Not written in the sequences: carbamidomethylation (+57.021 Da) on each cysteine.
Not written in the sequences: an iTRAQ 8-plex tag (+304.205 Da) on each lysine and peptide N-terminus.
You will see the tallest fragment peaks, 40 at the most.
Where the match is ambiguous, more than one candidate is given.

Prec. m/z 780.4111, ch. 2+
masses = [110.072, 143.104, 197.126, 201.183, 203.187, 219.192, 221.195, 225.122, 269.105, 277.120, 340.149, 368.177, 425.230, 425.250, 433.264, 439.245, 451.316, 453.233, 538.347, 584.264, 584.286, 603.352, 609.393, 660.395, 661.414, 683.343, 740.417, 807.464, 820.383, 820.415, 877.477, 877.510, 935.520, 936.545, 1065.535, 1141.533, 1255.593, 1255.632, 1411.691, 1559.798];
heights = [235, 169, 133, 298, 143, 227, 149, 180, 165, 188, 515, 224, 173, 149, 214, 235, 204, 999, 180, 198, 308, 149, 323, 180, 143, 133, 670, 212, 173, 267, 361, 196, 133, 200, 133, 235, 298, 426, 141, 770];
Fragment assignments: y5 = 603.35, y9 = 1141.53, precursor = 1559.80
What it could be: {"NMFEMPFLAR": "60%"}

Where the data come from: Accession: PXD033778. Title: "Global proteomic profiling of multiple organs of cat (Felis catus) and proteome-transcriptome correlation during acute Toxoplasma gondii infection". Organism of origin: Felis catus. Proteolysis was carried out with trypsin. Instrument | TripleTOF 5600.